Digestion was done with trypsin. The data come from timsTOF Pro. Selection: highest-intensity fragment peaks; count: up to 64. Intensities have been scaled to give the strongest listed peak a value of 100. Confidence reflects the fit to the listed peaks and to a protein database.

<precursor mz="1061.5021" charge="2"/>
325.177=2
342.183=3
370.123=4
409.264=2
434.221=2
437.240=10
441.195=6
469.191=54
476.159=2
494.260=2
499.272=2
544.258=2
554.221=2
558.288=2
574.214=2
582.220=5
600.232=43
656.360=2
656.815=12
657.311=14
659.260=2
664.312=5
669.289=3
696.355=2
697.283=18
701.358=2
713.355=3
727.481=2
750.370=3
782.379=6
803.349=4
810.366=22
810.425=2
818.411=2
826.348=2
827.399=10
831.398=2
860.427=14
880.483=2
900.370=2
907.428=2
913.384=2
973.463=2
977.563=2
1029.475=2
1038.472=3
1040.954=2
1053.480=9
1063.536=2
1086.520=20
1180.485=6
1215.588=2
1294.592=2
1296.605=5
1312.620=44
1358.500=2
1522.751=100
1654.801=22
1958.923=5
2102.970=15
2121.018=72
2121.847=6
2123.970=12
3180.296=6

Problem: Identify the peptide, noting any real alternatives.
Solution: [-17.0265]-QEEVMPLPEPEPVTEC[+57.0215]VR [high]

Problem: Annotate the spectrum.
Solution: internal-MPL (342.183), b3+ (370.123), y3+ (434.221), internal-PLPE (437.240), a4+ (441.195), b4+ (469.191), b5-H2O+ (582.220), b5+ (600.232), y11++ (656.815), y11++ 13C (657.311), y5+ (664.312), a6+ (669.289), b6+ (697.283), y12++ (713.355), a7+ (782.379), b7+ (810.366), y14++ (827.399), y7+ (860.427), b8+ (907.428), y9+ (1086.520), y11-H2O+ (1294.592), y11+ (1312.620), y13+ (1522.751)

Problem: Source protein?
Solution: Ectonucleotide pyrophosphatase/phosphodiesterase family member 2 (enpp2l, A0ABM3E2E4, Salmo salar), residues 628 to 645.